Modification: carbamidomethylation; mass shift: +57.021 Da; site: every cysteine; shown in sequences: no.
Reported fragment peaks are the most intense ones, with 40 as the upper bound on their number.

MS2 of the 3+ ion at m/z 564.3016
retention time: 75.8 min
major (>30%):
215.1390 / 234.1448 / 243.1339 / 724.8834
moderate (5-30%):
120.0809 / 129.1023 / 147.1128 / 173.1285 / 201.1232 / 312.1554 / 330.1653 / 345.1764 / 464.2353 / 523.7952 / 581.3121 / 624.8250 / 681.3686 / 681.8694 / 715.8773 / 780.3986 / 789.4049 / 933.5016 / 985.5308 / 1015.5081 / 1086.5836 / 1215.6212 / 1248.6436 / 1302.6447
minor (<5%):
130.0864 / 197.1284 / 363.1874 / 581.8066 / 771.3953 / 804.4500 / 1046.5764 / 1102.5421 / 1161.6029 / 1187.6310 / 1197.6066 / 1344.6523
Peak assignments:
y1-H2O	129.1023
y1-NH3	130.0864
y1	147.1128
int SL-CO	173.1285
int SL	201.1232
a2	215.1390
y2	234.1448
b2	243.1339
b3-H2O	312.1554
b3	330.1653
y3-H2O	345.1764
y3	363.1874
y4	464.2353
y9(2+)	523.7952
y10(2+)	581.3121
y11(2+)	624.8250
y12(2+)	681.3686
y12(2+) 13C	681.8694
y13-H2O(2+)	715.8773
y13(2+)	724.8834
y14-H2O(2+)	780.3986
y14(2+)	789.4049
y7	804.4500
y8	933.5016
y9	1046.5764
y10	1161.6029
y11	1248.6436
Proposed sequence: LESLSDLERALTESK
Probability: 99%
Monoisotopic mass: 1689.8785 Da
Precursor mass error: +2.6 ppm
Share of listed intensity explained: 85%
Bond coverage: 12 of 14
Protein's organism: Homo sapiens

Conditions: The sample under study is from Homo sapiens. The sample: strain: U2OS; treatment: hydroxyurea; time: 24 h; extract: His10-SUMO-2 conjugate purification (denaturing). The peptides result from digestion with trypsin. Spectra were acquired by HCD fragmentation.